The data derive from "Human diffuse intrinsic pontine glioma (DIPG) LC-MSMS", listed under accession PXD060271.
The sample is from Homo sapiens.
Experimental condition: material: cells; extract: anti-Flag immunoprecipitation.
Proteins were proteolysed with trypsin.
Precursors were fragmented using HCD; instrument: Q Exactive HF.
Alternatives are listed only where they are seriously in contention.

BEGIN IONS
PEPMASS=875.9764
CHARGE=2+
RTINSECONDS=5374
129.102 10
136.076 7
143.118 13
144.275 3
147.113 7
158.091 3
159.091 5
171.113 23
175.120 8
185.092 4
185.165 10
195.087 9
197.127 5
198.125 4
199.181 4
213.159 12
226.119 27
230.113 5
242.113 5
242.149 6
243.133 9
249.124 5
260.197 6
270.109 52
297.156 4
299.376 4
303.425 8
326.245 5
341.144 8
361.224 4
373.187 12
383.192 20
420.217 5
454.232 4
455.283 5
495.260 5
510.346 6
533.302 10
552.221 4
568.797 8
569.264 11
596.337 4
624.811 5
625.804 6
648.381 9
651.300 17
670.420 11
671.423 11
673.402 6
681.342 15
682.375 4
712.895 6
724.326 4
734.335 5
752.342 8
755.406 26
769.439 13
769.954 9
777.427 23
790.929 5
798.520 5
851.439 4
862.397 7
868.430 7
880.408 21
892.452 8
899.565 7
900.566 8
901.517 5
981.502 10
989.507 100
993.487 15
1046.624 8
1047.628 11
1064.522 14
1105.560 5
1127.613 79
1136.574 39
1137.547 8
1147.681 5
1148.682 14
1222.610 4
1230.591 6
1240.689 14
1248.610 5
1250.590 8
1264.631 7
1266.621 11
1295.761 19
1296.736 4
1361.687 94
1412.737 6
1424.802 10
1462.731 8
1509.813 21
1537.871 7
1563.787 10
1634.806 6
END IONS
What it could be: {"GLAPD[Carbamidomethyl]LPEDLYHLIK": "75%"}
Interpreted peaks:
147.113,y1
260.197,y2
510.346,y4
673.402,y5
901.517,y7
1127.613,y9
1240.689,y10
1412.737,y11
1509.813,y12
755.406,y12++
790.929,y13++
171.113,b2
242.149,b3
129.102,y1-H2O
1563.787,y13-NH3
143.118,a2
341.144,int. APD[Carbamidomethyl]
383.192,int. PD[Carbamidomethyl]L
454.232,int. LAPD[Carbamidomethyl]
136.076,Y immonium